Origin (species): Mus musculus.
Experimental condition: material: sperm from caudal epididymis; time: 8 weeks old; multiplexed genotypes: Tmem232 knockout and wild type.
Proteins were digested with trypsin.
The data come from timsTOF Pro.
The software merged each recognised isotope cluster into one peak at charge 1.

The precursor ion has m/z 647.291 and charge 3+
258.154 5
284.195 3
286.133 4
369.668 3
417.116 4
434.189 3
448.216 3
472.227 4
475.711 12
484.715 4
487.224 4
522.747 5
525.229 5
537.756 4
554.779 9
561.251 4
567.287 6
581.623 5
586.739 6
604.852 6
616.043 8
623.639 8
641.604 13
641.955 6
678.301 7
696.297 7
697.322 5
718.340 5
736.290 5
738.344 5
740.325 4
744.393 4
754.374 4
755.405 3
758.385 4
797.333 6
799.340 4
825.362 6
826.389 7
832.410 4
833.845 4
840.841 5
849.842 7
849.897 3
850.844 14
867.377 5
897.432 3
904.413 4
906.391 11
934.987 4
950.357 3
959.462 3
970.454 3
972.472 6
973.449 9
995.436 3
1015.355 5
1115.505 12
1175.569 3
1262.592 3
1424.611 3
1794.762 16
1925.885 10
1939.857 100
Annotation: 448.216 = y4; 678.301 = y6 +ET; 825.362 = y7 +F; 799.340 = y13++; 472.227 = b3 +RWE; 738.344 = b5 +EH; 369.668 = b5++; 867.377 = b6 +E; 434.189 = b6++; 484.715 = b7++ +T; 1115.505 = b8 +F; 696.297 = b10++ +FE; 258.154 = y2-H2O; 475.711 = b7-H2O++; 641.604 = parent-NH3+++; 1939.857 = parent; 525.229 = internal ETFF
First choice: RWEEHETFFETGDTR
Conf.: secure, 99%
Modified residues: none | Explained intensity: 44% | Protein match: Protein FAM221B (Fam221b, Q8C627) | Protein positions: 454-468 | Residues the ladder does not order: R1-W2, E4-H5, G12-R15